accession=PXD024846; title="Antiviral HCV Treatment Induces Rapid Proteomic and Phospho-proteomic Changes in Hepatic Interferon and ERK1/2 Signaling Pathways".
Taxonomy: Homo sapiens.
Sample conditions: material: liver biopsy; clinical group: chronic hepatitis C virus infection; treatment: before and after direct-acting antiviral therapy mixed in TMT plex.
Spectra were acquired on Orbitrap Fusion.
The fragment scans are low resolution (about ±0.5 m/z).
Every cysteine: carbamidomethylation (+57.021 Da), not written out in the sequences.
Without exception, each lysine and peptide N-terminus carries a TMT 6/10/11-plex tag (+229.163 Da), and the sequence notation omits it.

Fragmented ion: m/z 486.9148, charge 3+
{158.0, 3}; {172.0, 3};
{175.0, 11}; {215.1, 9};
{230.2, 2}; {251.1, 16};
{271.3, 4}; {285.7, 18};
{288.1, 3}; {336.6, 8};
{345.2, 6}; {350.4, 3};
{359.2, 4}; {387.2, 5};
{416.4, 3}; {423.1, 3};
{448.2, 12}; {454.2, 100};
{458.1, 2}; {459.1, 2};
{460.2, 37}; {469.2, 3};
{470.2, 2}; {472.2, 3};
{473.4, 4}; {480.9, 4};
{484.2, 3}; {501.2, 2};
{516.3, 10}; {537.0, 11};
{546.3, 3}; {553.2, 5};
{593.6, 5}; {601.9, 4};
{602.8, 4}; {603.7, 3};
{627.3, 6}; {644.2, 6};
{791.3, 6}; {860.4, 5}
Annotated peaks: 175.0 (y1); 288.1 (y2); 387.2 (y3); 516.3 (y4); 501.2 (b2); 251.1 (b2++); 472.2 (b5++); 158.0 (y1-NH3); 627.3 (y5-NH3); 860.4 (y7-H3PO4); 484.2 (b2-NH3); 285.7 (b3-H3PO4++); 359.2 (b4-H3PO4++); 423.1 (b5-H3PO4++); 593.6 (b8-H3PO4++); 537.0 (b6++ or y8++); 454.2 (p-H3PO4+++)
Assignment: RDS[+79.9663]FQEVLR
Match confidence: 99%
Close rivals: nothing close
Formula: C57[13C]4H101N17[15N]O21P | Share of listed intensity explained: 60% | Bond coverage: 5 of 8 | Protein: Collagen alpha-3(VI) chain (COL6A3, P12111) | Residues: 1652-1660 | Observed mass: 1457.723 Da